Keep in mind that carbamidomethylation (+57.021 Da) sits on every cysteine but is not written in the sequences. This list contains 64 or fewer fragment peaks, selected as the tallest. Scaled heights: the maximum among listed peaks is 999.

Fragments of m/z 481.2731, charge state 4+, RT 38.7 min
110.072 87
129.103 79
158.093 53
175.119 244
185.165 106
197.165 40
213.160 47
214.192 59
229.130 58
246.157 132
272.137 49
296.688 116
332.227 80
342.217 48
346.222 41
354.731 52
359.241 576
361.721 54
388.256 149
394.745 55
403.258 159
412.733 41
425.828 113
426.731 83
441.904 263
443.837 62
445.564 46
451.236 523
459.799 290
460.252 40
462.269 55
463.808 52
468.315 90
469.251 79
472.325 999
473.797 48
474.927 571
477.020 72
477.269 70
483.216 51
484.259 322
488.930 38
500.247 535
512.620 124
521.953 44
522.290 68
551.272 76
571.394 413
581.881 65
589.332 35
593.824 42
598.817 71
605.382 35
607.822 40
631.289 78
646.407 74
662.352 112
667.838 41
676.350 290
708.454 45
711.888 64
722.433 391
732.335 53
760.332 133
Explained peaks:
ion	m/z
y1 +R	175.119
y2 +A	246.157
y3 +L	359.241
y4 +I	472.325
y5 +V	571.394
y6 +H	708.454
y6(2+)	354.731
y10(2+)	581.881
y10(3+)	388.256
y11(2+) +E	646.407
y15(3+)	589.332
b2 +RD	272.137
b4 +LD	500.247
b5 +M	631.289
b6 +E	760.332
b10(2+)	607.822
b11(2+) +H	676.350
b11(3+)	451.236
b12(3+) +V	484.259
b13(3+) +I	521.953
y1-17	158.093
y2-17	229.130
y3-17	342.217
b4-17	483.216
b10-18(2+)	598.817
b11-17(2+)	667.838
a6	732.335
p-17(4+)	477.020
internal VI-28	185.165
internal VI	213.160
imm H	110.072
p-17(4+) iso1	477.269
b13(3+) iso1	522.290
Candidate sequences:
  RDLDMEGRKIHVILAR (confidence 99%)
Elemental formula: C82H144N28O23S
Theoretical neutral mass: 1921.0680 Da
Matched intensity: 62%
Cleavages seen: 11 of 15
Protein match: Phosphatidylcholine transfer protein (PCTP, Q9UKL6)
Position in protein: 121-136
Protein's organism: Homo sapiens
Observed mass: 1921.063 Da
Stretches of unproven order: L3-D4, G7-I10

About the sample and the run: The sample originates from Homo sapiens. Digest: trypsin. How were the ions fragmented? By HCD.